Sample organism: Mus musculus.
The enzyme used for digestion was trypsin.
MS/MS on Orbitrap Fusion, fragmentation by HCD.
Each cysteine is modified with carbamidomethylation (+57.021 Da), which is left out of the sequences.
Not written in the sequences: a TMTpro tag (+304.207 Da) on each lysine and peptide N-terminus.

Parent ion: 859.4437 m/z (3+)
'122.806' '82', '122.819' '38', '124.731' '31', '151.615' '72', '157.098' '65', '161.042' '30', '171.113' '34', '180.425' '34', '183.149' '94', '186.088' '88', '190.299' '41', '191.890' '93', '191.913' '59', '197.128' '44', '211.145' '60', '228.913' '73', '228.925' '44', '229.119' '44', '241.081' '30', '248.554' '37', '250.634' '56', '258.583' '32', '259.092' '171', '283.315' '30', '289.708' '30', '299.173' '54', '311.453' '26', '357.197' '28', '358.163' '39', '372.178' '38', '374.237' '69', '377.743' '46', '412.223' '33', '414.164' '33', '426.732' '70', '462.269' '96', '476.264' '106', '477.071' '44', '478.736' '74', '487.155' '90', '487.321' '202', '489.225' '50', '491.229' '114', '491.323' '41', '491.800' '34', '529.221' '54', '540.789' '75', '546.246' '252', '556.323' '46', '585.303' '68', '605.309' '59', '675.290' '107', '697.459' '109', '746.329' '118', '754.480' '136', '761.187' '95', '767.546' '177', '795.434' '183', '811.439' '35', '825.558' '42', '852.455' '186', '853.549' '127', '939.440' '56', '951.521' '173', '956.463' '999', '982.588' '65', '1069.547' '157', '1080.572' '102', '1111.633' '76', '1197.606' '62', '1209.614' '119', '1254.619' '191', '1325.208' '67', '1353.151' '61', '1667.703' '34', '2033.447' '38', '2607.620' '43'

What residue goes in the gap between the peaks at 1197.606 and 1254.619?
Here the gap is 57.013, a match for glycine (G) with its residue mass of 57.021.

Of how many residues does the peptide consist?
Number of residues: 21.

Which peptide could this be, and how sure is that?
S[Phospho]LPLGVEELGQLPLAEGPCGR
Assignment confidence: very high, 99%
Other possibilities: none close

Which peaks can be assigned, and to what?
internal GV 157.098, internal LG 171.113, internal LP-28 183.149, internal GQ 186.088, internal LP 211.145, internal VE 229.119, internal EE-18 241.081, internal EE 259.092, internal LGQ 299.173, internal VEE 358.163, internal EEL 372.178, y9^2 478.736, b2-98 487.321, y4 489.225, y5-17 529.221, y5 546.246, b2 585.303, y6 675.290, b4-98 697.459, y7 746.329, b5-98 754.480, b4 795.434, b5 852.455, b6-98 853.549, y9-17 939.440, b6 951.521, y9 956.463, b7-98 982.588, y10 1069.547, b7 1080.572, b8-98 1111.633, y11 1197.606, b8 1209.614, y12 1254.619

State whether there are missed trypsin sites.
No.

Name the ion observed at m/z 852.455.
The ion at m/z 852.455 is b5, corresponding to the first 5 residues (SLPLG), charge 1+.